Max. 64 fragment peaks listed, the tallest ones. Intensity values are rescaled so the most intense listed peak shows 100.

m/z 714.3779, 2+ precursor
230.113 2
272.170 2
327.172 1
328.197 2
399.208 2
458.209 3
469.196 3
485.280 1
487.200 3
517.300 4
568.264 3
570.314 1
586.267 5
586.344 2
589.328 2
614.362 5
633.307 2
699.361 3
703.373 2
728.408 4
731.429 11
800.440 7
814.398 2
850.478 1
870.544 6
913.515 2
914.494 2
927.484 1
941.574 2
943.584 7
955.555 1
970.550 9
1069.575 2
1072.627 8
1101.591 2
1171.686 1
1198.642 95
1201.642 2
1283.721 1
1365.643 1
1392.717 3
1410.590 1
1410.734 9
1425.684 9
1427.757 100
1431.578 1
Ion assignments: {"p": 1427.76, "y9": 1198.64, "y7": 970.55, "y5": 800.44, "y4": 614.36, "b4": 458.21, "y8": 1101.59, "internal-PMGL": 399.21, "y2": 272.17, "b2": 230.11, "y6": 913.52, "b7": 814.40, "b3": 327.17}
Peptide call: TQPMGLWK[hydroxyisobutyryl]QPR
Match probability: 85%
Other candidates: none
Formula: C64H102N18O17S
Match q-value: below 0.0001
Protein: Alpha-methylacyl-CoA racemase (Amacr, O09174)
Protein positions: 197-207
Taxon: Mus musculus

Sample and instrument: The specimen is from Mus musculus. Experimental condition: material: kidney. Proteins were cut into peptides with trypsin. These spectra were measured on timsTOF Pro. Multiply charged fragments may be listed at their singly charged m/z, since the data were charge-deconvoluted.